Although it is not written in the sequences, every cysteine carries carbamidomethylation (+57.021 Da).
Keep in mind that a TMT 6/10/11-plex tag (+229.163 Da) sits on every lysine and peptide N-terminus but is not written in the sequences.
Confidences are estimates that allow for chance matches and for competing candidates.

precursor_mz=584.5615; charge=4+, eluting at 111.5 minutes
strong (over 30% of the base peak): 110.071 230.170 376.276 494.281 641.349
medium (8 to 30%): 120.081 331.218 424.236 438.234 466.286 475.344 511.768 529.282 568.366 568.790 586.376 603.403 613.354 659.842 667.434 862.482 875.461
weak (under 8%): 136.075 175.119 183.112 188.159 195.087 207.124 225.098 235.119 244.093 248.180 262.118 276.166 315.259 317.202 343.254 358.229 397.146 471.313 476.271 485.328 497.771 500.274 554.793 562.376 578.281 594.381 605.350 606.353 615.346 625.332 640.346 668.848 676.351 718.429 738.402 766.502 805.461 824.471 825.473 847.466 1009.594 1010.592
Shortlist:
  TYFPHFNLSHGSDQVK, 0.99
Modified residues: only the fixed ones
Share of listed intensity explained: 79%
Measured neutral mass: 2334.217 Da
Residues the ladder does not order: none
Assigned peaks: imm(H) (110.071) | imm(F) (120.081) | imm(Y) (136.075) | internal HG (195.087) | internal PH-CO (207.124) | internal SH (225.098) | whole tag (230.170) | internal PH (235.119) | internal DQ (244.093) | internal FN (262.118) | b1+ (331.218) | y1+ (376.276) | internal HGSD (397.146) | b5++ (438.234) | a2+ (466.286) | y2+ (475.344) | b2-H2O+ (476.271) | b2+ (494.281) | y7++ (500.274) | b6++ (511.768) | b7++ (568.790) | b13+++ (578.281) | y3-NH3+ (586.376) | y3+ (603.403) | a3+ (613.354) | b8++ (625.332) | b3+ (641.349) | b9-H2O++ (659.842) | b9++ (668.848) | y4+ (718.429) | b4+ (738.402) | y5+ (805.461) | a5+ (847.466) | y6+ (862.482) | b5+ (875.461)

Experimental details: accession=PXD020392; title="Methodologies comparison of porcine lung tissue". Origin (species): Sus scrofa domesticus. Experimental condition: material: lung tissue; tmt mix: control and hydrogen sulfide inhalation lung samples; fraction: fraction 4. Protease for the digest: trypsin. Measured on Orbitrap Fusion Lumos (HCD).